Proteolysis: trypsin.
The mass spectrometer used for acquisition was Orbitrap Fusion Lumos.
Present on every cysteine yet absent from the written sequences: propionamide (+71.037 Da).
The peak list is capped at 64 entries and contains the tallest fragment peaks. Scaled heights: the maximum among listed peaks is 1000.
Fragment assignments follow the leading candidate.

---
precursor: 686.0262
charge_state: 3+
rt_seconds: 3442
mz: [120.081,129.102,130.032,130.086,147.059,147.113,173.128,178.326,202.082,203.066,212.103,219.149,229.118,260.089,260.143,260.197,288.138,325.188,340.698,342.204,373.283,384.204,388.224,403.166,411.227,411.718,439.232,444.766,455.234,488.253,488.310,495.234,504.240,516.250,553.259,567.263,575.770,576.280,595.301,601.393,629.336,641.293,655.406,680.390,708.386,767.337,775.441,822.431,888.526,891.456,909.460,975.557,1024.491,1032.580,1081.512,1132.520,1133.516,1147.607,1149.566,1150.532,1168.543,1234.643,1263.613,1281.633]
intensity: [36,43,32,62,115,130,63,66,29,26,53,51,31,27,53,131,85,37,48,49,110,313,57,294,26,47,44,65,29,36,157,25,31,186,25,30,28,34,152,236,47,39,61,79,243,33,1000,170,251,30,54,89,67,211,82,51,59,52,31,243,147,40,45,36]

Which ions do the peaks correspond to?
120.081: imm F, 129.102: y1-H2O, 130.086: y1-NH3, 147.113: y1, 202.082: int. NS, 203.066: int. SN[Deamidated], 212.103: int. PN, 219.149: a2, 229.118: int. LD, 260.089: int. SN[Deamidated]G, 260.143: int. IC-CO, 260.197: y2, 288.138: int. IC, 325.188: int. PNI, 342.204: int. LDI, 373.283: y3, 384.204: b3, 388.224: y6²⁺, 403.166: int. CLD, 411.718: b7²⁺, 439.232: int. PNIN, 444.766: y7²⁺, 455.234: b8²⁺, 488.253: int. SICL, 488.310: y4, 504.240: b9-NH3²⁺, 516.250: int. ICLD, 575.770: b11-H2O²⁺, 595.301: b5, 601.393: y5, 641.293: int. PNINSN[Deamidated], 680.390: a6, 708.386: b6, 775.441: y6, 822.431: b7, 888.526: y7, 891.456: b8-H2O, 909.460: b8, 975.557: y8, 1024.491: b9, 1032.580: y9, 1081.512: b10, 1147.607: y10, 1150.532: b11-H2O, 1168.543: b11, 1234.643: y11, 1263.613: b12-H2O, 1281.633: b12

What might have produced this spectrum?
* VFHPNINSN[Deamidated]GSICLDILK: near certain

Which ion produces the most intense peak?
Ion: y6. m/z: 775.441. Corresponds to the last 6 residues (CLDILK), charge 1+.

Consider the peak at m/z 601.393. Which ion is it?
The ion at m/z 601.393 is y5, corresponding to the last 5 residues (LDILK), charge 1+.

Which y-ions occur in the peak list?
y1, y2, y3, y4, y5, y6, y7, y8, y9, y10 and y11.